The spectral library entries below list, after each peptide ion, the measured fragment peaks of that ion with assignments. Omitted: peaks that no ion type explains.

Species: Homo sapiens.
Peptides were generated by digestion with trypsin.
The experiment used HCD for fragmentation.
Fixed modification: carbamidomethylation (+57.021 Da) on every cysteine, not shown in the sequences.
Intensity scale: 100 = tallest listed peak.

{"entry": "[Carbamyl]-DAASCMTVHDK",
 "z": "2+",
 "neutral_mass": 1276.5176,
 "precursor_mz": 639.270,
 "peaks": [[230.078, 100, "b2"], [977.415, 68, "y8"], [399.199, 54, "y3"], [301.116, 37, "b3"], [730.352, 28, "y6"], [129.103, 27, "y1-H2O"], [890.388, 25, "y7"], [147.113, 24, "y1"], [262.140, 24, "y2"], [1048.458, 21, "y9"], [110.072, 21, "imm. H"], [599.315, 20, "y5"], [498.268, 19, "y4"], [159.077, 19, "AS internal"], [159.040, 18, "b1"], [253.093, 15, "HD internal"], [202.083, 14, "a2"], [273.119, 8, "a3"], [131.045, 7, "a1"]]}
P(correct): 0.99